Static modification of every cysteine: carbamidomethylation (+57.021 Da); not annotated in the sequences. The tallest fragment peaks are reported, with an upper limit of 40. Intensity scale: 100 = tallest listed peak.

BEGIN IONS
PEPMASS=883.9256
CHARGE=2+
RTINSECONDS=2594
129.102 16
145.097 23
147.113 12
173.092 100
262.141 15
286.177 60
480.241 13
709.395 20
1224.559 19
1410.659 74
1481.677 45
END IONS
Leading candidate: TALAGEDDDAVKTAFDK
Match confidence: medium
Next best: TALAGDDDEAVKTAFDK [very low]
Neutral mass: 1765.837 Da
Assignments for the leading candidate: y1-H2O (129.10); a2 (145.10); y1 (147.11); b2 (173.09); y2 (262.14); b3 (286.18); y4 (480.24); y6 (709.40); y11 (1224.56); y13 (1410.66); y14 (1481.68)

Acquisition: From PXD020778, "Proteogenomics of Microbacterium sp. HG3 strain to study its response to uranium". The sample was prepared from Microbacterium sp. Sample details: strain: HG3. Protein cleavage by trypsin. These spectra were measured on Q Exactive HF.